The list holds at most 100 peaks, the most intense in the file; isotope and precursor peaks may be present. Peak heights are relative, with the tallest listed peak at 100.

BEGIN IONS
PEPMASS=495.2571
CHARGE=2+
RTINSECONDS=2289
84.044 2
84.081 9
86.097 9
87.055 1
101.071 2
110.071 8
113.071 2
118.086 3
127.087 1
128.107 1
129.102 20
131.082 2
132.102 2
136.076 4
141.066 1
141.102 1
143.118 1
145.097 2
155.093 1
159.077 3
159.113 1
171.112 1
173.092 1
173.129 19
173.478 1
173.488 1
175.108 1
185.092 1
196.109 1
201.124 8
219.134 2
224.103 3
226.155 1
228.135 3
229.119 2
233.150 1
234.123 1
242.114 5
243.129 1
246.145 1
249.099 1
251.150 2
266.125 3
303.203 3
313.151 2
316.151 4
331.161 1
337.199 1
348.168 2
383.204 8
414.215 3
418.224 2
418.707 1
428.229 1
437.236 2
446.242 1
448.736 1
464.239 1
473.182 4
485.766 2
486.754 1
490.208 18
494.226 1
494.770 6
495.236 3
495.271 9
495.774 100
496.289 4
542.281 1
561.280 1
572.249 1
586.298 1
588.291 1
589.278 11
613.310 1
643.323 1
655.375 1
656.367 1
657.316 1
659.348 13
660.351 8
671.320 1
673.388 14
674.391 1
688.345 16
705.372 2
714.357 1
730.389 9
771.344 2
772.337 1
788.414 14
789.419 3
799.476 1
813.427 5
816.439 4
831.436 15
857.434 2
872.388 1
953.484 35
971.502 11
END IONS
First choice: GTTAYIHQV (99%)
Share of listed intensity explained: 22%; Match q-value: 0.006; Precursor neutral mass: 988.500 Da; Order taken from the database: G1-T2, Y5-I6
Fragment annotation: {"84.044": "immonium Q-NH3", "86.097": "immonium L/I", "101.071": "immonium Q", "110.071": "immonium H", "118.086": "y1", "131.082": "a2", "136.076": "immonium Y", "141.066": "b2-H2O", "159.077": "b2", "228.135": "y2-H2O", "229.119": "y2-NH3", "242.114": "b3-H2O", "246.145": "y2", "313.151": "b4-H2O", "331.161": "b4", "383.204": "y3", "414.215": "internal YIH", "659.348": "y5", "660.351": "y5 isotope", "730.389": "y6", "813.427": "y7-H2O", "831.436": "y7"}

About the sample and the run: Taxonomy: Homo sapiens. Conditions of this sample: run type: fraction series; strain: SK-N-MC expressing HLA-A*02:01; material: cells; health: Ewing sarcoma; treatment: untreated; extract: HLA class I peptides (bb7.2 immunoprecipitation); fraction: 4. Data were acquired on peptides that had not been treated with a protease. Spectrometer: Orbitrap Fusion.